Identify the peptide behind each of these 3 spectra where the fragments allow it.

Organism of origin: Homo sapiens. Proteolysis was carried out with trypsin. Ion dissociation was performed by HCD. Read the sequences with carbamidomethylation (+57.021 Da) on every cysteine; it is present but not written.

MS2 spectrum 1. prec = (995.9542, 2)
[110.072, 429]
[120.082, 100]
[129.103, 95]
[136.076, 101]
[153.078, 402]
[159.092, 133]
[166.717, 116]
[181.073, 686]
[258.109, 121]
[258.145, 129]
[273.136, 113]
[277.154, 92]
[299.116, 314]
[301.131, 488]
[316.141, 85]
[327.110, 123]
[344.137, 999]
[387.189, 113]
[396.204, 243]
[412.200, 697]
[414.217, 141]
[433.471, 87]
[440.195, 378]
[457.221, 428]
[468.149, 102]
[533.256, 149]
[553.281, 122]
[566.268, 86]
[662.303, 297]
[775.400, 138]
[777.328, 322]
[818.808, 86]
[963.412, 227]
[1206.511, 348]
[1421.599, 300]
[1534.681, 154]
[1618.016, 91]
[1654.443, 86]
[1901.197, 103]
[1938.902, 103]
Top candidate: [Carbamyl]-HYLLSQGWWDEEQEK
Match probability: 99%
Alternative assignments: none found
Annotation: immonium H 110.072, y1-18 129.103, immonium Y 136.076, a1 153.078, immonium W 159.092, b1 181.073, EQ internal 258.109, y2-18 258.145, YL internal 277.154, a2 316.141, b2 344.137, y3-17 387.189, b3 457.221, y4 533.256, y5 662.303, y6 777.328, y7 963.412, y9 1206.511, y11 1421.599, y12 1534.681

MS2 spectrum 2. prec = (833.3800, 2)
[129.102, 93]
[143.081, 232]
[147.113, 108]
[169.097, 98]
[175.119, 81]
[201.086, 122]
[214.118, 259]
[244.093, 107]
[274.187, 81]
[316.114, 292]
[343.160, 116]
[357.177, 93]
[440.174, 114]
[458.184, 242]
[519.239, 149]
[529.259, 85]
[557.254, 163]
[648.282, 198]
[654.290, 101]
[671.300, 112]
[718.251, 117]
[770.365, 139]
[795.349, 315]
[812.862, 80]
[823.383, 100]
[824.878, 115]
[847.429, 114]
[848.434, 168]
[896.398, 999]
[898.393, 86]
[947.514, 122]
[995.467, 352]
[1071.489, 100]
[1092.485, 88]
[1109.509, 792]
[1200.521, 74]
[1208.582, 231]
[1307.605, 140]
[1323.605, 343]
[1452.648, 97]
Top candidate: AAAEDVNVTFEDQQ[Deamidated]K
Match probability: 60%
Alternative assignments: AAAEDVNVTFEDQ[Deamidated]QK [40%]
Annotation under the best match: y1-18 129.102, b2 143.081, y1 147.113, AE internal 201.086, b3 214.118, DQ internal 244.093, AED internal 316.114, b4 343.160, b5-18 440.174, b5 458.184, y4 519.239, a6 529.259, b6 557.254, y5 648.282, b7 671.300, b8 770.365, y6 795.349, y7 896.398, y8 995.467, y9-17 1092.485, y9 1109.509, y10 1208.582, y11 1323.605, y12 1452.648

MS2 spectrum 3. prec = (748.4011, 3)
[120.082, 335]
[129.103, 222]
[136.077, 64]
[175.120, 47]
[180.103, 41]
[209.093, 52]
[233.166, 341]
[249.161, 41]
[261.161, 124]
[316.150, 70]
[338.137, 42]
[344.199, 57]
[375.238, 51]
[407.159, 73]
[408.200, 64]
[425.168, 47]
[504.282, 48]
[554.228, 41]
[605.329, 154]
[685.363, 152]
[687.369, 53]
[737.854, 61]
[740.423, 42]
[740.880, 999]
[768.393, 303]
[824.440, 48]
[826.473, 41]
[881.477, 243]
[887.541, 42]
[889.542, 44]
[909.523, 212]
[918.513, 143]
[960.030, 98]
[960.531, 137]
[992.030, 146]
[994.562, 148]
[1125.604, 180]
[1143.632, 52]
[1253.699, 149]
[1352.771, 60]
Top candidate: FLM[Oxidation]ANGQLVKMLLYTEVTR
Match probability: 90%
Alternative assignments: none found
Annotation: immonium F 120.082, immonium Y 136.077, y1 175.120, a2 233.166, b2 261.161, b3-64 344.199, y3 375.238, b3 408.200, y4 504.282, y5 605.329, y6 768.393, y7 881.477, y16^2 918.513, y17-64^2 960.030, y17-64^2 isotope 960.531, y17^2 992.030, y8 994.562, y9 1125.604, y10 1253.699, y11 1352.771